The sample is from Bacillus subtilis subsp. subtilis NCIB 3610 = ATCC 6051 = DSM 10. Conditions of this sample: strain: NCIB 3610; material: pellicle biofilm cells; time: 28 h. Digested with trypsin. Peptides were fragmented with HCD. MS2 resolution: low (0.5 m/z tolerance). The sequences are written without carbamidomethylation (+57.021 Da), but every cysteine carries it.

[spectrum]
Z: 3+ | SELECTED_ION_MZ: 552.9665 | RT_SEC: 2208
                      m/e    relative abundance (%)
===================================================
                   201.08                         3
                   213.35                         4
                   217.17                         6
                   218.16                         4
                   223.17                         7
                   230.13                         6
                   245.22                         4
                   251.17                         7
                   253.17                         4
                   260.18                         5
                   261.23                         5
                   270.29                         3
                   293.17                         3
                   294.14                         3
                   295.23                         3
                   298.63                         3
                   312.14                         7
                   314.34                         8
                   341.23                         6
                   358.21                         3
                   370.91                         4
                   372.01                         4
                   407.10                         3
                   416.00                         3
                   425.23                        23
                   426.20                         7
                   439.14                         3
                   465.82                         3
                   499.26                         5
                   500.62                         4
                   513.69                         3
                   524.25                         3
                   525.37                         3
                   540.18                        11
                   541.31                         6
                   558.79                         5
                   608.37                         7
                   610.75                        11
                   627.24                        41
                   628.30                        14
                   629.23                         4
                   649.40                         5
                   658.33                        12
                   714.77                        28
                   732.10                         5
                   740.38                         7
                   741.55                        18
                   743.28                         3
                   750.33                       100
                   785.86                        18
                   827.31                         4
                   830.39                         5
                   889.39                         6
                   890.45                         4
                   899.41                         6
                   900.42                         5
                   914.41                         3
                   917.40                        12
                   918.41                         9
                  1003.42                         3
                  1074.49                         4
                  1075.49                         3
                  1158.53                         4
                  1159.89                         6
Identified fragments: 312.14 = y2 +HR | 425.23 = y3 +L | 540.18 = y4 +D | 627.24 = y5 +S | 314.34 = y5 2+ | 740.38 = y6 +L | 827.31 = y7 +S | 914.41 = y8 +S | 1158.53 = y10 +PF | 658.33 = y11 2+ +R | 714.77 = y12 2+ +L | 750.33 = y13 2+ +A | 785.86 = y14 2+ +A | 230.13 = b3 +SAA | 499.26 = b5 +LR | 298.63 = b6 2+ +P | 830.39 = b8 +FS | 917.40 = b9 +S | 294.14 = y2-H2O | 899.41 = b9-H2O | 426.20 = y3 M+1 | 628.30 = y5 M+1
Putative peptide: SAALRPFSSLSDLHR
Conf.: very high
Other possibilities: none close
Modifications: none
Elemental formula: C72H117N23O22
Precursor mass error: +2.0 ppm
Matched intensity: 62%
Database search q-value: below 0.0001
Source protein: Uric acid degradation bifunctional protein PucL (pucL, O32141)
Protein positions: 33-47
Measured neutral mass: 1655.878 Da
Order not shown by the fragments: H14-R15